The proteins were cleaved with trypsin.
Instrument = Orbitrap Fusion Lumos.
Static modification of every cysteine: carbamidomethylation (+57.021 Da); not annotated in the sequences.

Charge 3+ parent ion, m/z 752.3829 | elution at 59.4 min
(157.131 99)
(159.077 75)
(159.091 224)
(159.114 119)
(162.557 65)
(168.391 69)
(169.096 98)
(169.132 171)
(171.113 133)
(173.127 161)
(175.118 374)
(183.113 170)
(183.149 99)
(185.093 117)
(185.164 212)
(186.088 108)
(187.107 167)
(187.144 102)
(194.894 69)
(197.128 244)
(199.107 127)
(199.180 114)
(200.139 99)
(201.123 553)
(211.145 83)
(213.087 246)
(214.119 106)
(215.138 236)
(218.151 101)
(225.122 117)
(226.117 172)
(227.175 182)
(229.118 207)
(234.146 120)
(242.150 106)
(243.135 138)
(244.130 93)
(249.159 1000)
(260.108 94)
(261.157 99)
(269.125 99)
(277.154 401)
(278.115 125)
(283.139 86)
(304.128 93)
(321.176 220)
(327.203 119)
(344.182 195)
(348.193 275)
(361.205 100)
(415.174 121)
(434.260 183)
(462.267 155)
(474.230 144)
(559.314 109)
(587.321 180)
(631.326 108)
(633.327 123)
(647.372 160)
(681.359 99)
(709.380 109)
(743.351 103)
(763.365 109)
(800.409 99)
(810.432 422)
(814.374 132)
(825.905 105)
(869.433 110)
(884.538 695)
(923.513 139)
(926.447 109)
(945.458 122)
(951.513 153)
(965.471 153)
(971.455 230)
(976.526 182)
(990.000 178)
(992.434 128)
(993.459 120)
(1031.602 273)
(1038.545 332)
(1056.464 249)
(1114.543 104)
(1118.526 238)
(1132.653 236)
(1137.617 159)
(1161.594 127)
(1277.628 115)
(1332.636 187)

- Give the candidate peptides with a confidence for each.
  YLAVASHDNFVDIYNVLSSK - secure, 99%

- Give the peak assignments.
  * 234.146 = y2
* 242.150 = AVA internal
* 249.159 = a2
* 277.154 = b2
* 321.176 = y3
* 327.203 = NVL internal
* 348.193 = b3
* 434.260 = y4
* 462.267 = y8^2
* 587.321 = b6-18
* 647.372 = y6
* 810.432 = y7
* 825.905 = y14^2
* 869.433 = y15^2
* 923.513 = y8
* 945.458 = y17-18^2
* 971.455 = b9
* 990.000 = y18^2
* 1038.545 = y9
* 1118.526 = b10
* 1137.617 = y10
* 1332.636 = b12

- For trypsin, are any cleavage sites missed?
  None.